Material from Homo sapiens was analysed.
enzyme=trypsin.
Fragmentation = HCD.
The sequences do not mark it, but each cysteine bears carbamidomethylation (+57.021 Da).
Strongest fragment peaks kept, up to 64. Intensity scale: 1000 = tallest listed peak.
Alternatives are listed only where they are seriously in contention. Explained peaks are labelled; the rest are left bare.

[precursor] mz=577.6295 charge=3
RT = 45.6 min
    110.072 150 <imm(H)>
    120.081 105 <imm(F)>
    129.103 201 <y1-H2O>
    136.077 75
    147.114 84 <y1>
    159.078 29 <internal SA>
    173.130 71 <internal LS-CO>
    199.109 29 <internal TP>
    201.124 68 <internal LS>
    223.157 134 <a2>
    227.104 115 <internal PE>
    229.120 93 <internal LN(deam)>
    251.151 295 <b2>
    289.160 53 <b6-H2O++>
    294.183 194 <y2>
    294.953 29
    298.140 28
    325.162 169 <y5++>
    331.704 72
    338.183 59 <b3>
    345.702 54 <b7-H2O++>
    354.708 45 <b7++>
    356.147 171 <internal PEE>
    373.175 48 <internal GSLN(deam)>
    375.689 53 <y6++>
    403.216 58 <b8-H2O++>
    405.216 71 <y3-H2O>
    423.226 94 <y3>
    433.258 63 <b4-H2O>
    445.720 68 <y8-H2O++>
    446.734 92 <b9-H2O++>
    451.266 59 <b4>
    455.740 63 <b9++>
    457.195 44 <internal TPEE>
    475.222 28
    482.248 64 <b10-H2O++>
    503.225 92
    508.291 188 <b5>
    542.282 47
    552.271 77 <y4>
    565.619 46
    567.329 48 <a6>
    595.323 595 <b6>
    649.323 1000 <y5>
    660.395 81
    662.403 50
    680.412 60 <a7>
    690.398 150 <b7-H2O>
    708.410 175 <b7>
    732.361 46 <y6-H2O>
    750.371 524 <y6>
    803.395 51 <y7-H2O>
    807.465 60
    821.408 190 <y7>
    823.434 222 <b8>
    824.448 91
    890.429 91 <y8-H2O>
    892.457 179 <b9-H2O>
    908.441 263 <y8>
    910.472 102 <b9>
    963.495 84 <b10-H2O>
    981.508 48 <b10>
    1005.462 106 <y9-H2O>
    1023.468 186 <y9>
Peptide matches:
  HLSIGSLN(deam)SATPEEFK	99%
Mods: deamidation on N8
Molecular formula: C76H119N19O27
Monoisotopic mass: 1729.8523 Da
Precursor mass error: +8.3 ppm
Share of listed intensity explained: 91%
From protein: NADP-dependent oxidoreductase domain-containing protein 1 (NOXRED1, Q6NXP6)
Protein positions: 63-78
Observed mass: 1729.867 Da